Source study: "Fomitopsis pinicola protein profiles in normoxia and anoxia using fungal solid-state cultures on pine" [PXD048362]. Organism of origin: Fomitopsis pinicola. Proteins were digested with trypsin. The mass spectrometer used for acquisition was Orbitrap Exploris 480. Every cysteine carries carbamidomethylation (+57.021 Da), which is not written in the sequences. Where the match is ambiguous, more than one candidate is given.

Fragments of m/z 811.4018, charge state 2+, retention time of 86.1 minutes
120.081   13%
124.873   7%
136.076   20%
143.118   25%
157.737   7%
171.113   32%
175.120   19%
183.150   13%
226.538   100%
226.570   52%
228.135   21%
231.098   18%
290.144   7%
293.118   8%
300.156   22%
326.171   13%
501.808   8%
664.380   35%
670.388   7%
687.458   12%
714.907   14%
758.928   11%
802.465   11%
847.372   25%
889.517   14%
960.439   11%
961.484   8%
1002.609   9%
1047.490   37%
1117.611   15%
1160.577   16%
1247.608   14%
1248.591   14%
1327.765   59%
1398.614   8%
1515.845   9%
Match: LNFSLSLWNEQDR
Posterior probability: 99%
Mass error: -0.4 ppm
Matched intensity: 21%
Cleavages seen: 7 of 12
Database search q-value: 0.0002
Protein match: Uncharacterized protein (FOMPIDRAFT_97689, S8E459)
Position in protein: 159-171
Observed mass: 1620.789 Da
Assigned peaks: y8 1047.490, y6 847.372, b2 228.135, y1 175.120, y9 1160.577, y10 1247.608, imm(F) 120.081, y2 290.144
Likely interfering peptide: AVEYLTEISTPIDLSDKSALLR, 3+, precursor 812.11. Ions: b2 171.113, b3 300.156, y6 687.458, y8 889.517, y12 1327.765, y14 1515.845